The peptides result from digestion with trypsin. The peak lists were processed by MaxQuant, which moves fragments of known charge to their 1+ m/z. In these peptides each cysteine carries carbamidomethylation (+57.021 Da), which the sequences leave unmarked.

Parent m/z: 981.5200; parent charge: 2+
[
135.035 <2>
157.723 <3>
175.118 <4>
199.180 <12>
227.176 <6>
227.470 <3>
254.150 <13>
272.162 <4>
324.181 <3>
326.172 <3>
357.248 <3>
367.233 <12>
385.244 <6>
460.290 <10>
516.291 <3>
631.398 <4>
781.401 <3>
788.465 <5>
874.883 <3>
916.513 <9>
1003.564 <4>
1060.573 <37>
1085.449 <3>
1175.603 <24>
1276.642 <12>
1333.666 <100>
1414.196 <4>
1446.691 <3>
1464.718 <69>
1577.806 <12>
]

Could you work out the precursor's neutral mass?
Take the m/z, subtract 1.00728, multiply what remains by 2, and you get 1961.025 Da.

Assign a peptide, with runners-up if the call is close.
#1 LLGTLMGTDGSQSAGISVVR: 0.99

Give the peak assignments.
175.12 → y1
460.29 → y4
788.47 → y8
916.51 → y9
1003.56 → y10
1060.57 → y11
1175.60 → y12
1276.64 → y13
1333.67 → y14
1464.72 → y15
1577.81 → y16
227.18 → b2
385.24 → b4
1446.69 → y15-H2O
367.23 → b4-H2O
199.18 → a2
357.25 → a4
254.15 → internal-LGT-H2O
272.16 → internal-LGT

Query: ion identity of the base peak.
The peak at m/z 1333.666 is assigned to y14, which represents the last 14 residues (GTDGSQSAGISVVR), charge 1+.

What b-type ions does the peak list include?
b2 and b4.

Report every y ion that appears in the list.
y1, y4, y8, y9, y10, y11, y12, y13, y14, y15 and y16.

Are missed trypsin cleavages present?
No.